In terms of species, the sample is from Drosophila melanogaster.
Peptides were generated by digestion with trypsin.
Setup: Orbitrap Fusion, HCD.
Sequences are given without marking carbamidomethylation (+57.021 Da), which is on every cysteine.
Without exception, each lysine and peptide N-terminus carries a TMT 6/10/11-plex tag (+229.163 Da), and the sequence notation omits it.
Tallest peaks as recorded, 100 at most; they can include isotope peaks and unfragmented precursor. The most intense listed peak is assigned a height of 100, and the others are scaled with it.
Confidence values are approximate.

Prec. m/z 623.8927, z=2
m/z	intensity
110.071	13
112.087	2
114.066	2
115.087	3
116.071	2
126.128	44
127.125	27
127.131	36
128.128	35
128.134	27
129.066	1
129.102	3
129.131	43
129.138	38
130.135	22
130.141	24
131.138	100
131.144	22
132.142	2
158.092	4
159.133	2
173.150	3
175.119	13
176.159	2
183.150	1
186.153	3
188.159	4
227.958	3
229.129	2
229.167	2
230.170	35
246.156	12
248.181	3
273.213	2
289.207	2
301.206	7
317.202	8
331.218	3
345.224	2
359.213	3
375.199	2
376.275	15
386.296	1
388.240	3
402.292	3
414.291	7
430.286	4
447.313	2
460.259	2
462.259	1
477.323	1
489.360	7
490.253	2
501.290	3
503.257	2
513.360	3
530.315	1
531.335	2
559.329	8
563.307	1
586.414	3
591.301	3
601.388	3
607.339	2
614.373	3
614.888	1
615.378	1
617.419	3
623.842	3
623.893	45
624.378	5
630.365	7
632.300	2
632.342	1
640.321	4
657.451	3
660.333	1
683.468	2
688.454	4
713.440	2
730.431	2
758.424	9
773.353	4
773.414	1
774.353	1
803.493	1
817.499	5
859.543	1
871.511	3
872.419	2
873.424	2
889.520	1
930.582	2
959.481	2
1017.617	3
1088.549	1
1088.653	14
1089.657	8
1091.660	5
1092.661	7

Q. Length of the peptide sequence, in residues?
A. 7 residues.

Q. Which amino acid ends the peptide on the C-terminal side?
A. Lysine (K).

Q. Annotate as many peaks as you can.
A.
ion	m/z
y1 +K	376.275
y2 +L	489.360
y3 +Q	617.419
y4 +A	688.454
y5 +E	817.499
y6 +I	930.582
b1 +S	317.202
b2 +I	430.286
b3 +E	559.329
b4 +A	630.365
b5 +Q	758.424
b6 +L	871.511
a1	289.207
a2	402.292
a3	531.335
a5	730.431
p-H2O++	614.888
p++	623.893
cleaved tag	230.170
reporter	126.128
reporter	127.125
reporter	127.131
reporter	128.128
reporter	128.134
reporter	129.131
reporter	129.138
reporter	130.135
reporter	130.141
reporter	131.138
reporter	131.144
reporter isotope	132.142

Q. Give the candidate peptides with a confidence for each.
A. SIEAQLK (0.95)

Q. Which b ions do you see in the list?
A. b1, b2, b3, b4, b5 and b6.